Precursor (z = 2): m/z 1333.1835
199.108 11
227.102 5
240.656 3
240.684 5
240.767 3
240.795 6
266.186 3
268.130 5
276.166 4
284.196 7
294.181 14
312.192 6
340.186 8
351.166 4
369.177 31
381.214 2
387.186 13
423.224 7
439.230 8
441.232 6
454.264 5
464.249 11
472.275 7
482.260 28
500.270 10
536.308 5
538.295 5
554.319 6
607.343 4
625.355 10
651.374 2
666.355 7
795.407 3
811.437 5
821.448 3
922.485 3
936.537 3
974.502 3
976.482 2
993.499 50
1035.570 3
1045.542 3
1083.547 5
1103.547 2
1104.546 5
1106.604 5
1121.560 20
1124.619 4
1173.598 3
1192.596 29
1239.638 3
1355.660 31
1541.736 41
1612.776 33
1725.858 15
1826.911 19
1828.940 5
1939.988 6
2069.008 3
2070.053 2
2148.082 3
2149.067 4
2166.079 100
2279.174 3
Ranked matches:
* TSPTIPELTLAWYAQPTEQVYTR	very high, 99%
Chemical formula: C122H185N29O38
Calculated mass: 2664.3435 Da
Error: +3.3 ppm
Intensity explained: 85%
Bonds covered: 16 of 22
Taxon: Paracoccus denitrificans
Identified fragments: 199.108 is internal-PT | 227.102 is internal-PE | 268.130 is b(3)-H2O+ | 276.166 is y(2)+ | 294.181 is internal-PTI-H2O | 312.192 is internal-PTI | 340.186 is internal-IPE | 369.177 is b(4)-H2O+ | 387.186 is b(4)+ | 439.230 is y(3)+ | 441.232 is internal-TIPE | 472.275 is a(5)+ | 482.260 is b(5)-H2O+ | 500.270 is b(5)+ | 538.295 is y(4)+ | 554.319 is internal-PELTL | 625.355 is internal-PELTLA | 651.374 is internal-PTIPEL | 666.355 is y(5)+ | 795.407 is y(6)+ | 821.448 is b(8)-H2O+ | 922.485 is b(9)-H2O+ | 976.482 is y(8)-NH3+ | 993.499 is y(8)+ | 1035.570 is b(10)-H2O+ | 1083.547 is y(18)++ | 1103.547 is y(9)-H2O+ | 1106.604 is b(11)-H2O+ | 1121.560 is y(9)+ | 1124.619 is b(11)+ | 1192.596 is y(10)+ | 1355.660 is y(11)+ | 1541.736 is y(12)+ | 1612.776 is y(13)+ | 1725.858 is y(14)+ | 1826.911 is y(15)+ | 1939.988 is y(16)+ | 2148.082 is y(18)-H2O+ | 2149.067 is y(18)-NH3+ | 2166.079 is y(18)+ | 2279.174 is y(19)+

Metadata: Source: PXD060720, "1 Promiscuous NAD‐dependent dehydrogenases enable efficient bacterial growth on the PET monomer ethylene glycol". The origin of the sample is Paracoccus denitrificans SD1. Conditions of this sample: material: cells. Protease for the digest: trypsin. The instrument in this experiment was Orbitrap Exploris 480; ions were fragmented by HCD.